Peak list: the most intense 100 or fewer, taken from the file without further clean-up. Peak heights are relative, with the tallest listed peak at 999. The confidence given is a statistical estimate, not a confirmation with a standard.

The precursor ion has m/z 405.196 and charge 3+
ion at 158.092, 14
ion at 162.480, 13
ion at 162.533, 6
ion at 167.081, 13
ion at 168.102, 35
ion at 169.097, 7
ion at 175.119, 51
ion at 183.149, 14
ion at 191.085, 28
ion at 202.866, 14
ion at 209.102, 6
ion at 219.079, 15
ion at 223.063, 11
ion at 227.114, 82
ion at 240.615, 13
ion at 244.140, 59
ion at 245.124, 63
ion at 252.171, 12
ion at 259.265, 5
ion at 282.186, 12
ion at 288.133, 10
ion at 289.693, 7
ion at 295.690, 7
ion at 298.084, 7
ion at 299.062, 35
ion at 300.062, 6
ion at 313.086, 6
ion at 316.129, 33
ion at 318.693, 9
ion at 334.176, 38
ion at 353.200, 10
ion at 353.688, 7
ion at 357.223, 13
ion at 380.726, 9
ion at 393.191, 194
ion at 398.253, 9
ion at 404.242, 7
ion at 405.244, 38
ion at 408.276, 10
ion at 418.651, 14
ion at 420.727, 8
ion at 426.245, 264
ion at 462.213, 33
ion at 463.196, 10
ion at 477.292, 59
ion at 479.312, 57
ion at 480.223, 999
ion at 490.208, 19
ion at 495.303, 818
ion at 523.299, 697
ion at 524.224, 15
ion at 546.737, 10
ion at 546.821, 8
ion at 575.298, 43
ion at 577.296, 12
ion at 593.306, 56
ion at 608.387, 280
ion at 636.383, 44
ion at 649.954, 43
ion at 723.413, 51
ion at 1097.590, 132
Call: SRLS(+79.97)PLSMSR - 99%
Bonds covered: 7 of 9 | Measured neutral mass: 1212.566 Da
Labelled peaks: y1-NH3 at 158.092 | y1 at 175.119 | int SM-CO at 191.085 | int SM at 219.079 | b2-NH3 at 227.114 | y4^2+ at 240.615 | b2 at 244.140 | y2-NH3 at 245.124 | b6-H3PO4^2+ at 318.693 | b3 at 357.223 | y3 at 393.191 | b4-H3PO4 at 426.245 | y4-H2O at 462.213 | y4-NH3 at 463.196 | y4 at 480.223 | b5-H3PO4 at 523.299 | b4 at 524.224 | y5-H2O at 575.298 | y5 at 593.306 | b6-H3PO4 at 636.383 | b7-H3PO4 at 723.413

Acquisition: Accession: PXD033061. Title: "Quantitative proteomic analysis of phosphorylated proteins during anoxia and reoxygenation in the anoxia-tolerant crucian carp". Species: Carassius carassius. The sample: material: brain; extract: phosphopeptides (TiO2 enrichment). Proteins were subjected to digestion with trypsin. For these measurements the instrument was Q Exactive.